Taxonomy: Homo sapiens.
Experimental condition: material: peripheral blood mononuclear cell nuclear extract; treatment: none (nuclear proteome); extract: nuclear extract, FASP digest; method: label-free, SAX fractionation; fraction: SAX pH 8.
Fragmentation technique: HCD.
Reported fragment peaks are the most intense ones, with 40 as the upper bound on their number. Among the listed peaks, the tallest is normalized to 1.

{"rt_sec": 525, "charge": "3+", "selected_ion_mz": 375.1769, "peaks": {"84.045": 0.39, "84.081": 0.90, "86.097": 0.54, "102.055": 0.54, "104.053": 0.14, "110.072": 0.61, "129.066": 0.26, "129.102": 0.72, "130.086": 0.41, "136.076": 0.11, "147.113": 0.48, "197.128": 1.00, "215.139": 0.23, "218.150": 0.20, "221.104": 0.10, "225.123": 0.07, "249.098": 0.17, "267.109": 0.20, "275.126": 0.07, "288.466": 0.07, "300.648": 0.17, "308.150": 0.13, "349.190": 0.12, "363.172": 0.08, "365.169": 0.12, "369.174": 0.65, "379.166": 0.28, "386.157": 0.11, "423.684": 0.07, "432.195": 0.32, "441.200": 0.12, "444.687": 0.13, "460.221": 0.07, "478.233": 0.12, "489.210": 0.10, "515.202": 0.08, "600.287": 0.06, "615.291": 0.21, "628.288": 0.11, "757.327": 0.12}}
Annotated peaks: 147.113 y1, 218.150 y2, 349.190 y3, 478.233 y4, 615.291 y5, 308.150 y5²⁺, 441.200 y7²⁺, 489.210 b8²⁺, 129.102 y1-H2O, 130.086 y1-NH3, 460.221 y4-H2O, 432.195 y7-H2O²⁺, 225.123 b2-H2O, 628.288 b5-H2O, 757.327 b6-H2O, 379.166 b6-H2O²⁺, 444.687 b7-H2O²⁺, 102.055 a1, 215.139 a2, 369.174 prec-H2O³⁺, 249.098 internal EH-H2O, 267.109 internal EH, 275.126 internal HH, 84.045 Imm-E-H2O, 84.081 Imm-K-NH3, 86.097 Imm-L/I, 104.053 Imm-M, 110.072 Imm-H
Best candidate: EIEHHEMAK
Probability correct: 99%
Lower-ranked matches: none close
Calculated mass: 1122.5128 Da
Error: -3.5 ppm
Matched intensity: 79%
Backbone bonds with an ion: 6 of 8
Source protein: Protein polybromo-1 (PBRM1, Q86U86)
Location: 286-294
Precursor neutral mass: 1122.509 Da
Residues whose order the peaks leave open: E1-I2, E3-H4